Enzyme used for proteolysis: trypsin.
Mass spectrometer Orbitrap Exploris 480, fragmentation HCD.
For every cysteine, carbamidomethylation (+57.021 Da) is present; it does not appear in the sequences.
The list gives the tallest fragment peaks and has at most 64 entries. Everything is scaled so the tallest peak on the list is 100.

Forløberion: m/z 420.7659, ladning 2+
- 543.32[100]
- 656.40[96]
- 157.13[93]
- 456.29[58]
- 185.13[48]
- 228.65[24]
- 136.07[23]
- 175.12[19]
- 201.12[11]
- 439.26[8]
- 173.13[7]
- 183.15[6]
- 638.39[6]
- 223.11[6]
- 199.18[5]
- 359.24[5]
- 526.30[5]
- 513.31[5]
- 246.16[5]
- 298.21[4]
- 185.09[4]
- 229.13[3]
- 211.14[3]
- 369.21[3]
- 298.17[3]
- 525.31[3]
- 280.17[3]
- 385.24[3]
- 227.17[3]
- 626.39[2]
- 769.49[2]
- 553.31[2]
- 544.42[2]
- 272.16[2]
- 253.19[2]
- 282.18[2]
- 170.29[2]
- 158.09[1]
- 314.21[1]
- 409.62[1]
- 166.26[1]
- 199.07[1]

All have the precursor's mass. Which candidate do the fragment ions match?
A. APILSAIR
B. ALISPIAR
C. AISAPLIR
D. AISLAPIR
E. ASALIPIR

B, sequence ALISPIAR. Matched ions (b and y): 5 for A, 12 for B, 6 for C, 8 for D and 4 for E.

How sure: 0.99
Marked peaks: 175.12 [y1+] | 246.16 [y2+] | 359.24 [y3+] | 456.29 [y4+] | 228.65 [y4++] | 543.32 [y5+] | 272.16 [y5++] | 656.40 [y6+] | 769.49 [y7+] | 185.13 [b2+] | 298.21 [b3+] | 385.24 [b4+] | 158.09 [y1-NH3+] | 229.13 [y2-NH3+] | 439.26 [y4-NH3+] | 525.31 [y5-H2O+] | 526.30 [y5-NH3+] | 638.39 [y6-H2O+] | 157.13 [a2+] | 173.13 [internal IS-CO] | 183.15 [internal PI-CO] | 185.09 [internal SP] | 199.18 [internal LI-CO] | 201.12 [internal IS] | 211.14 [internal PI] | 227.17 [internal LI] | 280.17 [internal ISP-H2O] | 282.18 [internal PIA] | 298.17 [internal ISP] | 314.21 [internal LIS] | 369.21 [internal SPIA]